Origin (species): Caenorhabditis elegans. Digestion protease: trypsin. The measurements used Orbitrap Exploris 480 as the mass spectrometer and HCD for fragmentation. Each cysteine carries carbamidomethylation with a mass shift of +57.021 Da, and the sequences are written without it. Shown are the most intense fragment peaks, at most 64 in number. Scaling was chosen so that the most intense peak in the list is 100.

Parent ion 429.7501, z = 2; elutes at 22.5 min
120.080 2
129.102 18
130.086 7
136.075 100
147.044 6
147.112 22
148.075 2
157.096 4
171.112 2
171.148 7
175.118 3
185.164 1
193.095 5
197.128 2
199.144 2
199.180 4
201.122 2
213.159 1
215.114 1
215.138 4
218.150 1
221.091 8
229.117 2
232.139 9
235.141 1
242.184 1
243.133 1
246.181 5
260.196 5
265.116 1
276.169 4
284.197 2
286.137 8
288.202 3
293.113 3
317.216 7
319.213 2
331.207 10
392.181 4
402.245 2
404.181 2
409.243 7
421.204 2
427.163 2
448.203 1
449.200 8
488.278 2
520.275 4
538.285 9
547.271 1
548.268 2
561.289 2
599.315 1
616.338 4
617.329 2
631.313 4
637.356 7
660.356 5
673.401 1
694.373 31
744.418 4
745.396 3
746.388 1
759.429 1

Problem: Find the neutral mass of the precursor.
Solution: Computed: 857.486 Da. Method: (m/z − 1.00728) × 2.

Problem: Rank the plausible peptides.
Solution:
#1 VVVLDDAK (almost certain, 98%)

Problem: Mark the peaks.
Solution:
m/z 694.373: b7-H2O
m/z 147.112: y1
m/z 129.102: y1-H2O
m/z 130.086: y1-NH3
m/z 171.148: a2
m/z 660.356: y6
m/z 199.144: b2
m/z 561.289: y5
m/z 201.122: y2-NH3
m/z 759.429: y7
m/z 218.150: y2
m/z 448.203: y4